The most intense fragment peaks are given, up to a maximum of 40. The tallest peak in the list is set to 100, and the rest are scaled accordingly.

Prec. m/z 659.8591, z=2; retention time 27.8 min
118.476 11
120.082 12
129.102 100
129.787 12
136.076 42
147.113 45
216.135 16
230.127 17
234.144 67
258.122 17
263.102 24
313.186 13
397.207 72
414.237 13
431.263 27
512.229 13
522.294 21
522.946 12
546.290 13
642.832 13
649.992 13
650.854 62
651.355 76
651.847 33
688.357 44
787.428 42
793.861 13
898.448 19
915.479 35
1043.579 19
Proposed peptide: QFKQVAADQGVK [confident]
Mods: none | Molecular formula: C58H95N17O18 | Calculated monoisotopic mass: 1317.7041 Da | Precursor mass error: -0.3 ppm | Intensity explained: 60% | Protein's organism: Bacillus atrophaeus | Observed mass: 1317.704 Da | Order taken from the database: Q1-F2, Q9-V11
Peak identities: 120.082 (imm F) | 129.102 (y1-H2O) | 147.113 (y1) | 258.122 (b2-H2O) | 414.237 (y4-NH3) | 431.263 (y4) | 522.294 (y10^2) | 546.290 (y5) | 650.854 (precursor-H2O^2) | 651.355 (precursor-NH3^2) | 688.357 (y7) | 787.428 (y8) | 898.448 (y9-NH3) | 915.479 (y9) | 1043.579 (y10)

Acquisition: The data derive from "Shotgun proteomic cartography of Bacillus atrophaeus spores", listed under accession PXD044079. This one is from Bacillus atrophaeus ATCC 9372. The sample: strain: ATCC 9372; material: spores; extract: SDS-PAGE single band, trypsin digest. Protease for the digest: trypsin. The instrument in this experiment was Q Exactive HF.